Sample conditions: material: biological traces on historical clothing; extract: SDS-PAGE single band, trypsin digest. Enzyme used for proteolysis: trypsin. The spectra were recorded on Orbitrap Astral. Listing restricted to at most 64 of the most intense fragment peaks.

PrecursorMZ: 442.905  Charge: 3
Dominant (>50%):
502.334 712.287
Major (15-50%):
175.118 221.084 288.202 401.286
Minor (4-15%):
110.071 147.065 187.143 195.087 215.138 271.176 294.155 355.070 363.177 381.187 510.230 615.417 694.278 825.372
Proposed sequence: HGVSESDITIIR
Probability correct: 99%
Modified residues: none; Calculated mass: 1325.6939 Da; Bond coverage: 9 of 11; Precursor neutral mass: 1325.693 Da; Residues whose order the peaks leave open: H1-G2, S6-D7
Peaks accounted for: 502.334 -> y4, 712.287 -> b7, 401.286 -> y3, 288.202 -> y2, 175.118 -> y1, 510.230 -> b5, 615.417 -> y5, 195.087 -> b2, 363.177 -> b4-H2O, 694.278 -> b7-H2O, 294.155 -> b3, 110.071 -> imm. H, 187.143 -> internal IT-CO, 825.372 -> b8, 381.187 -> b4, 215.138 -> internal IT, 271.176 -> y2-NH3